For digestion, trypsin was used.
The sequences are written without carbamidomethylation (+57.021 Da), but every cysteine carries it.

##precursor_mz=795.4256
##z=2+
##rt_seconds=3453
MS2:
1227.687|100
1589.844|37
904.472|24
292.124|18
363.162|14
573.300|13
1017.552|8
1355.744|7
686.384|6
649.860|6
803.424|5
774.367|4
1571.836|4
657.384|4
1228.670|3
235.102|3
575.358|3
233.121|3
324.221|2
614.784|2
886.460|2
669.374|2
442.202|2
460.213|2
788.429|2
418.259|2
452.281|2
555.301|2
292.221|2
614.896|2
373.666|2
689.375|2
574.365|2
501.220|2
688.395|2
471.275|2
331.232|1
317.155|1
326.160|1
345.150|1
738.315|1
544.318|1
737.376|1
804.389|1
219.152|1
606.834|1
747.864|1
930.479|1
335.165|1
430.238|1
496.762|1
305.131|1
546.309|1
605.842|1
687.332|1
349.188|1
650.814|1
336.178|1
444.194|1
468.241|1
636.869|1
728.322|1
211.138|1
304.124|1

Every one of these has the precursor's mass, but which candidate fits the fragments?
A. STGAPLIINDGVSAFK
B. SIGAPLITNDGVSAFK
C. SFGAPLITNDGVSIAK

SFGAPLITNDGVSIAK, labeled C. The counts of b and y ions that match are 0 for A, 0 for B and 15 for C.

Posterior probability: 99%
Peak identities: y3 = 331.232 | y4 = 418.259 | y6 = 574.365 | y7 = 689.375 | y8 = 803.424 | y9 = 904.472 | y10 = 1017.552 | y12 = 1227.687 | y13^2 = 649.860 | y14 = 1355.744 | b2 = 235.102 | b3 = 292.124 | b4 = 363.162 | b5 = 460.213 | b6 = 573.300 | b7 = 686.384 | y9-18 = 886.460 | y12-17^2 = 605.842 | y14-18^2 = 669.374 | b4-18 = 345.150 | b5-18 = 442.202 | b6-18 = 555.301 | p = 1589.844